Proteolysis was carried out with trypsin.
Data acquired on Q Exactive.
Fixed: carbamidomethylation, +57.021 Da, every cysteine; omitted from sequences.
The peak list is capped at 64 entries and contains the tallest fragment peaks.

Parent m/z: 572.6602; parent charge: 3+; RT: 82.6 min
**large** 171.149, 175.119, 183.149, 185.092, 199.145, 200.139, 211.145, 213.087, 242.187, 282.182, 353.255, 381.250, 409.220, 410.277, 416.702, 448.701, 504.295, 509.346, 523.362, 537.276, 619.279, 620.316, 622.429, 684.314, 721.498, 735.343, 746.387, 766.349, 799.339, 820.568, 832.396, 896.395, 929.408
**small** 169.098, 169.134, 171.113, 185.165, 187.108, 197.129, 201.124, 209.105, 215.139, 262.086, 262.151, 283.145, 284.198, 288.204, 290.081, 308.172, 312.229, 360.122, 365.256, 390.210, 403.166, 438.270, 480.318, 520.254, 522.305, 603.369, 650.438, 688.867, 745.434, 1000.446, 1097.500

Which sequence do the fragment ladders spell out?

Precursor at m/z 572.6602 and 3+, hence neutral mass 1714.959 Da.

We read the y series from the C-terminus, starting from water plus a proton (19.018):
y1 175.119: +156.101 = R
y2 262.151: +87.032 = S
y3 409.220: +147.069 = F
y4 537.276: +128.056 = Q
y5 684.314: +147.038 = M(+15.99)
y6 799.339: +115.025 = D
y7 896.395: +97.056 = P
From the final y ion to the full peptide (MH+): 819.57 = a stretch that the mass alone does not identify

b-ion ladder, read starting at the N-terminus, from a single proton (1.007):
b2 199.145: +198.138 = a mass that would fit V + V
b3 312.229: +113.084 = L/I
b ion 721.498: +409.269 = a stretch that the mass alone does not identify
b ion 820.568: +99.070 = V

From these steps alone: [198.138 Da]L[409.269 Da]VPDM[+15.9949]QFSR. L is written for L/I.

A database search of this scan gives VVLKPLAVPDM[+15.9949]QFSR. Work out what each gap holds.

198.138 = VV (calculated 198.137)
409.269 = KPLA (calculated 409.269)
Peptide mass: 1714.944 Da (calculated).

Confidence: almost certain, 99%
Annotated peaks: 832.40 -> y7-64; 896.40 -> y7; 721.50 -> b7; 448.70 -> y7^2; 282.18 -> int. PLA; 620.32 -> y5-64; 735.34 -> y6-64; 799.34 -> y6; 381.25 -> int. PLAV; 171.15 -> a2; 199.15 -> b2; 410.28 -> int. KPLA; 175.12 -> y1; 684.31 -> y5; 820.57 -> b8; 416.70 -> y7-64^2; 409.22 -> y3; 537.28 -> y4; 262.15 -> y2; 284.20 -> int. LAV; 360.12 -> int. PDM[+15.9949]; 520.25 -> y4-17; 312.23 -> b3